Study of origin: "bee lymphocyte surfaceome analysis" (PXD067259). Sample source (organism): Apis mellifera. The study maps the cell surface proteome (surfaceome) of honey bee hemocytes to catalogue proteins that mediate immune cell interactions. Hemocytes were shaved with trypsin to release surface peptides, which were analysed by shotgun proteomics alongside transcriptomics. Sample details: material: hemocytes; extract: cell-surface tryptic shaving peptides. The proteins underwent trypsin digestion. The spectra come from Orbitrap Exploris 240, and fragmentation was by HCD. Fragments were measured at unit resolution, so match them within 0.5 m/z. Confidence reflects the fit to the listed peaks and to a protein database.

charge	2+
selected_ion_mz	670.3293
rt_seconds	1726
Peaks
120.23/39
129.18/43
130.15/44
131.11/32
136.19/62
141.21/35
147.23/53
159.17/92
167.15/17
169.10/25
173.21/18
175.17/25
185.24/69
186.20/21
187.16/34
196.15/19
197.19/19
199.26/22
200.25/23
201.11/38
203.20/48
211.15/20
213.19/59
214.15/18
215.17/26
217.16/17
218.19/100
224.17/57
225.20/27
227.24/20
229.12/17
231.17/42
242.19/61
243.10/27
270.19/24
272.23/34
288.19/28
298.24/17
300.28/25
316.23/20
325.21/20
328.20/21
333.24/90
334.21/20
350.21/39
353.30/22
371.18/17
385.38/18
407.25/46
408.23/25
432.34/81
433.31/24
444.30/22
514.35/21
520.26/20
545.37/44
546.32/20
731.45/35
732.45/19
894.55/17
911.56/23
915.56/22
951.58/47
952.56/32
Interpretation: GTTEGYWIVDAK
Confidence in the match: 99%
PTMs: none | Formula: C61H90N14O20 | Calculated mass: 1338.6456 Da | Mass error: -1.1 ppm | Matched intensity: 38% | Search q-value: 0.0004
Interpreted peaks: 218.19 = y2; 333.24 = y3; 432.34 = y4; 136.19 = immonium Y; 242.19 = b3-H2O; 147.23 = y1; 951.58 = y8; 545.37 = y5; 129.18 = y1-H2O; 731.45 = y6; 141.21 = b2-H2O; 952.56 = y8 13C; 433.31 = y4 13C; 200.25 = y2-H2O; 546.32 = y5 13C; 316.23 = y3-NH3; 732.45 = y6 13C; 894.55 = y7; 371.18 = b4-H2O